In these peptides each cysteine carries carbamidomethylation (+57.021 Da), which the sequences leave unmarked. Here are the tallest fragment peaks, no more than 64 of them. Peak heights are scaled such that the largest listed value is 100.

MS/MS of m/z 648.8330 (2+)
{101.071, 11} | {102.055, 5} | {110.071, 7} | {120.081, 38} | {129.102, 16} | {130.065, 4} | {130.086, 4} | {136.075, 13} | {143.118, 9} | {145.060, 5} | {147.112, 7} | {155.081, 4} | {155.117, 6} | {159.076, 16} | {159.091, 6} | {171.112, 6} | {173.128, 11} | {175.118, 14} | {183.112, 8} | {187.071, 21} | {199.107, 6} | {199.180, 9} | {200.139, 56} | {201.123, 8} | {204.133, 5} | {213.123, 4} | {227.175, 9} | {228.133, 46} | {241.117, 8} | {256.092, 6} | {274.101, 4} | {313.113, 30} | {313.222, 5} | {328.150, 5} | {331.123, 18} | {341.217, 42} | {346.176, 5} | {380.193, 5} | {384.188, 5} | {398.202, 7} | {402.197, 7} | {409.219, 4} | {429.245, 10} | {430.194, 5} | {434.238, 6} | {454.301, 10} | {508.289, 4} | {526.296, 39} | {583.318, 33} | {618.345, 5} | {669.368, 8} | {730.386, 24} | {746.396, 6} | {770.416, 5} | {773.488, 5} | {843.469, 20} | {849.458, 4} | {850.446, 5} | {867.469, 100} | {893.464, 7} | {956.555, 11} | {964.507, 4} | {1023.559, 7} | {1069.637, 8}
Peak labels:
  175.118 y1 +R
  409.219 y3 +FS
  669.368 y5 +FL
  770.416 y6 +T
  867.469 y7 +P
  434.238 y7++
  1023.559 y9 +GV
  187.071 b2 +DA
  274.101 b3 +S
  331.123 b4 +G
  430.194 b5 +V
  849.458 y7-H2O
  850.446 y7-NH3
  256.092 b3-H2O
  313.113 b4-H2O
  159.076 a2
  402.197 a5
  346.176 internal-PTF
  120.081 F immonium
Best match: DASGVPTFLFSR
Reliability: 99%
Other candidates: -
Modifications: none; Chemical formula: C59H89N15O18; Calculated monoisotopic mass: 1295.6510 Da; Bond coverage: 8 of 11; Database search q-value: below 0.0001; Protein match: DSBA-like thioredoxin domain-containing protein (PTTT1_LOCUS1151, A0A8J9S1C3); Residues: 222-233; Organism: Phaeodactylum tricornutum; Neutral mass: 1295.651 Da; Order taken from the database: D1-A2, F8-L9, F10-S11

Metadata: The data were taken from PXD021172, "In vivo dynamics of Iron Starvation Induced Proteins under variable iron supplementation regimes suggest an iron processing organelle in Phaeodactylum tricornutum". Species: Phaeodactylum tricornutum. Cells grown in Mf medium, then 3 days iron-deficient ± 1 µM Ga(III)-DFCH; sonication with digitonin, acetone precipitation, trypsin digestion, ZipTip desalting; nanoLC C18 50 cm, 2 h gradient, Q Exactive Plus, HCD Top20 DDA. Sample conditions: material: cells. Enzyme: trypsin. The mass spectrometer was Q Exactive Plus.